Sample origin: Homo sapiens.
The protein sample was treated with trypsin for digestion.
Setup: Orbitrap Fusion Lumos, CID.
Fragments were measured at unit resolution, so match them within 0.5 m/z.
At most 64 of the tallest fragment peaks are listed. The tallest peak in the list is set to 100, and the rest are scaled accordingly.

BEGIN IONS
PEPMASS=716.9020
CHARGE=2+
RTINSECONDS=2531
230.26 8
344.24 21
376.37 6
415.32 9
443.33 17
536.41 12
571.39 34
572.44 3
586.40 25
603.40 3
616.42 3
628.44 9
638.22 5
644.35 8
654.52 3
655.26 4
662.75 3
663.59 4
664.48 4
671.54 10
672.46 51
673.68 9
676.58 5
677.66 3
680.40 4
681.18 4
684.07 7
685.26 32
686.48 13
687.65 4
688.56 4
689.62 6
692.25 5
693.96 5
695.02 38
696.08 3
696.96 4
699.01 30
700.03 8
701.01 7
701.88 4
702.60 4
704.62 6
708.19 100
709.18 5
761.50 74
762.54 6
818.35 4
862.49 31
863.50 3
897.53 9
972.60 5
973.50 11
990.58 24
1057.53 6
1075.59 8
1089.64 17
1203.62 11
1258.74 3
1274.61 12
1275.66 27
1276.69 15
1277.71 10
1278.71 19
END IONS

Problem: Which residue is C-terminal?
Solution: K = lysine.

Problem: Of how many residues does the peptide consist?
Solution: Peptide length = 8 residues.

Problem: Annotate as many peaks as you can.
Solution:
708.19  precursor-H2O^2
761.50  y4
672.46  b4
571.39  b3
862.49  y5
990.58  y6
344.24  b1
1089.64  y7
443.33  b2
536.41  y2
973.50  y6-NH3
415.32  a2
897.53  b6
1057.53  b7
762.54  y4 iso1
376.37  y1
972.60  y6-H2O
664.48  y3
572.44  b3 iso1
863.50  y5 iso1
654.52  b4-H2O

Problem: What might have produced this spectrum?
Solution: [TMT6plex]-NVQTPQC[Carbamidomethyl]K[TMT6plex]
Estimated confidence: near certain

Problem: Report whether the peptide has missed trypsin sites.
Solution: Missed cleavages: none.